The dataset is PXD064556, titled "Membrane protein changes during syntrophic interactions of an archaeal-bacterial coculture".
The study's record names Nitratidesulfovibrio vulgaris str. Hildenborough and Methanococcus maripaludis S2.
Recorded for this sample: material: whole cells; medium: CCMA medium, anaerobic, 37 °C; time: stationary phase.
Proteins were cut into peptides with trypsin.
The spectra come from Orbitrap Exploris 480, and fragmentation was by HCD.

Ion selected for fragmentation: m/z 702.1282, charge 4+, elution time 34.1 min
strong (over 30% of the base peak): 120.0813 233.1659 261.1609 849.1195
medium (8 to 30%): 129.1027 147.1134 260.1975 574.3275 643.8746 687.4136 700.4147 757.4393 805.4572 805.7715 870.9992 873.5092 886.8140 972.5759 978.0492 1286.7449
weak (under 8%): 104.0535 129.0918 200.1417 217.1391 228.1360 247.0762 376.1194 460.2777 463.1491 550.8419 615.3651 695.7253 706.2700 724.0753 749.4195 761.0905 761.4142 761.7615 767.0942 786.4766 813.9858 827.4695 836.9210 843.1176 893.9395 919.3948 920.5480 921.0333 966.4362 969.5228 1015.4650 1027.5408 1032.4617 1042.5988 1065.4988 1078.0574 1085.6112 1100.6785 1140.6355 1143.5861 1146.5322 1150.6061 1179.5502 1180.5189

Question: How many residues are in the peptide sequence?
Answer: A total of 25 residues.

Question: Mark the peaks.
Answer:
m/z 147.1134: y(1)
m/z 260.1975: y(2)
m/z 460.2777: y(4)
m/z 574.3275: y(5)
m/z 687.4136: y(6)
m/z 786.4766: y(7)
m/z 873.5092: y(8)
m/z 972.5759: y(9)
m/z 1100.6785: y(10)
m/z 550.8419: y(10)++
m/z 615.3651: y(11)++
m/z 1286.7449: y(12)
m/z 643.8746: y(12)++
m/z 700.4147: y(13)++
m/z 757.4393: y(14)++
m/z 813.9858: y(15)++
m/z 870.9992: y(16)++
m/z 920.5480: y(17)++
m/z 978.0492: y(18)++
m/z 1085.6112: y(20)++
m/z 724.0753: y(20)+++
m/z 767.0942: y(21)+++
m/z 849.1195: y(23)+++
m/z 886.8140: y(24)+++
m/z 261.1609: b(2)
m/z 966.4362: b(8)
m/z 1065.4988: b(9)
m/z 1179.5502: b(10)
m/z 129.1027: y(1)-H2O
m/z 805.4572: y(15)-NH3++
m/z 969.5228: y(18)-NH3++
m/z 233.1659: a(2)
m/z 200.1417: int NI-CO
m/z 228.1360: int NI
m/z 247.0762: int MD
m/z 376.1194: int MDE
m/z 104.0535: Imm-M
m/z 120.0813: Imm-F

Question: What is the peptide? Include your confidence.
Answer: FLMDESKDVNINIGEKVSVLNAEIK
Probability correct: 0.99

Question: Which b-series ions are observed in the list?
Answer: b2, b8, b9 and b10.